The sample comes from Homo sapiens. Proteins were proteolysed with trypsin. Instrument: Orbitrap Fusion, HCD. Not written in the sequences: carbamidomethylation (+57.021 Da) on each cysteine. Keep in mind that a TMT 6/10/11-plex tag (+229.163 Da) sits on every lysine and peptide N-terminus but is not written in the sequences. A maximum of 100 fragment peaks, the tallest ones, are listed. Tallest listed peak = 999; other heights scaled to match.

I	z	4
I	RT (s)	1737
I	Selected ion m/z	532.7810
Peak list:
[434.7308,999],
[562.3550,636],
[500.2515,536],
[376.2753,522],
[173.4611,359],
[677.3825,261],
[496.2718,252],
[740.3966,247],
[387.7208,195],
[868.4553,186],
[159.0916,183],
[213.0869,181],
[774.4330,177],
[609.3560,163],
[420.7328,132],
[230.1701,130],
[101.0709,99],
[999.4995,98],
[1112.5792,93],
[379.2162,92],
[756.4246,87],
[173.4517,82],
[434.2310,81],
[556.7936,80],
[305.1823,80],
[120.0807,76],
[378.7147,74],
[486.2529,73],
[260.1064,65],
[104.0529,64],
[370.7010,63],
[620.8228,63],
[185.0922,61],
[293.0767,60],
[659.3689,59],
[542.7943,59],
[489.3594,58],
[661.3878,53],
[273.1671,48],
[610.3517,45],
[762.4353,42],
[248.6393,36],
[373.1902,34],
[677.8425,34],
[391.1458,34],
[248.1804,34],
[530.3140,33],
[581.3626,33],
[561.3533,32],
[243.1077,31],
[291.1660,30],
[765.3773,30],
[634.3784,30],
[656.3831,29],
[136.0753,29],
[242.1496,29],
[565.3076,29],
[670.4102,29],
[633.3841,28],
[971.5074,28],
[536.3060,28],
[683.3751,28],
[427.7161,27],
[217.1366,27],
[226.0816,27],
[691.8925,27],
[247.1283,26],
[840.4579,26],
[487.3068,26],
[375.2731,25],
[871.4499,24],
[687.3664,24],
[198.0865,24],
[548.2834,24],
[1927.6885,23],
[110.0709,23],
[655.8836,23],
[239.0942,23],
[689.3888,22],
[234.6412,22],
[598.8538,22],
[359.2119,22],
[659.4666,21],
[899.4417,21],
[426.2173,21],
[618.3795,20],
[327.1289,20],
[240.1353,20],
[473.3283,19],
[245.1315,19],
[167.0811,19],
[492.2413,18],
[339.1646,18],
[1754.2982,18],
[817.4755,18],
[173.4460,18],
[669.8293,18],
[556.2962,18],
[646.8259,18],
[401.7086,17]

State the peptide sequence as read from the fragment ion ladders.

The neutral mass is 2127.095 Da for the 4+ precursor at m/z 532.7810.

y ladder as read from the C-terminus, with water plus a proton (19.018) as the base:
y1 376.2753: +357.2575 = K(+229.16)
y2 562.3550: +186.0797 = W
y3 677.3825: +115.0275 = D
y4 774.4330: +97.0505 = P
Final y -> MH+: 1353.67 = a gap (residues unknown)

Start at 1.007 (a proton) and follow the b series from the N-terminus:
b1 359.2119: +358.2046 = E with the terminal +229.16
b2 496.2718: +137.0599 = H
b3 609.3560: +113.0842 = L/I
b4 740.3966: +131.0406 = M
b5 868.4553: +128.0587 = Q
b6 999.4995: +131.0442 = M
b7 1112.5792: +113.0797 = L/I

From b 1112.5792, y 774.4330 and the neutral mass: 242.10 = perhaps N + Q (order unknown)

Combined: EHLMQML(242.10 Da)PDWK. These steps give only the mass of each gap. Any L could be I.

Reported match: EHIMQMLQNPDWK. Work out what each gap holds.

242.10 Da is QN, whose residues add up to 242.102.
Calculated mass 2127.101 Da; observed 2127.095 Da.

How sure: secure, 99%
Assigned peaks: 376.28 -> y1+ +K | 562.36 -> y2+ +W | 677.38 -> y3+ +D | 774.43 -> y4+ +P | 387.72 -> y4++ | 359.21 -> b1+ +E | 496.27 -> b2+ +H | 248.64 -> b2++ | 609.36 -> b3+ +I | 305.18 -> b3++ | 740.40 -> b4+ +M | 370.70 -> b4++ | 868.46 -> b5+ +Q | 434.73 -> b5++ | 999.50 -> b6+ +M | 500.25 -> b6++ | 1112.58 -> b7+ +L | 556.79 -> b7++ | 620.82 -> b8++ +Q | 677.84 -> b9++ +N | 273.17 -> y2-NH3++ | 659.37 -> y3-H2O+ | 756.42 -> y4-H2O+ | 378.71 -> y4-H2O++ | 871.45 -> y5-NH3+ | 426.22 -> b5-NH3++ | 548.28 -> b7-NH3++ | 581.36 -> a3+ | 840.46 -> a5+ | 185.09 -> int. PD-CO | 213.09 -> int. PD | 217.14 -> int. IM-CO | 242.15 -> int. LQ | 243.11 -> int. QN | 245.13 -> int. IM | 260.11 -> int. MQ | 327.13 -> int. NPD | 373.19 -> int. IMQ | 391.15 -> int. MQM | 101.07 -> imm Q | 104.05 -> imm M | 110.07 -> imm H | 159.09 -> imm W | 230.17 -> whole tag